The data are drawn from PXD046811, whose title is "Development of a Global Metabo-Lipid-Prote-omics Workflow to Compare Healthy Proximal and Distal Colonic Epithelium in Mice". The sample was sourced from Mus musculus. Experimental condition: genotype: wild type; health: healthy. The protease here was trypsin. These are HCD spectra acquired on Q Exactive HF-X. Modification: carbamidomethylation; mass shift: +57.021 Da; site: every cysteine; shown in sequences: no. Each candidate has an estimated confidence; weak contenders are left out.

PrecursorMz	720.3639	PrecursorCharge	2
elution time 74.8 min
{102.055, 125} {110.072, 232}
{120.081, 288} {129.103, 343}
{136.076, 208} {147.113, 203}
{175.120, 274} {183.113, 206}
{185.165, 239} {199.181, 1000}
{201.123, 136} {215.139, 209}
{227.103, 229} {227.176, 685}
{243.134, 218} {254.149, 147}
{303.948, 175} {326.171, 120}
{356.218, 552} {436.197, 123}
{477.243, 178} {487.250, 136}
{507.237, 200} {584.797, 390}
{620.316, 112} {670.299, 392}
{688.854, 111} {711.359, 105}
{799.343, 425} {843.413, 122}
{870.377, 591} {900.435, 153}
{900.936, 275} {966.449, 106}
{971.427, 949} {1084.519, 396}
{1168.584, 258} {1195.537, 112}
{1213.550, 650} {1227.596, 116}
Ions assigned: y1 +R at 175.120, y3 +CT at 436.197, y4 +A at 507.237, y5 +Y at 670.299, y6 +E at 799.343, y7 +A at 870.377, y8 +T at 971.427, y9 +L at 1084.519, y10 +E at 1213.550, b2 +LI at 227.176, b3 +E at 356.218, y10-H2O at 1195.537, a2 at 199.181, precursor-H2O++ at 711.359, int(LT) at 215.139, int(IE) at 243.134, imm E at 102.055, imm Y at 136.076
Leading candidate: LIELTAEYACTR (prob. 99%)
PTMs: only the fixed ones; Formula: C62H102N16O21S; Theoretical neutral mass: 1438.7126 Da; Error: +0.4 ppm; Intensity explained: 63%; Bonds covered: 9 of 11; Protein: Complex I assembly factor ACAD9, mitochondrial (Acad9, Q8JZN5); Position in protein: 322-333; Taxon: Mus musculus; Precursor neutral mass: 1438.713 Da; Order not shown by the fragments: C10-T11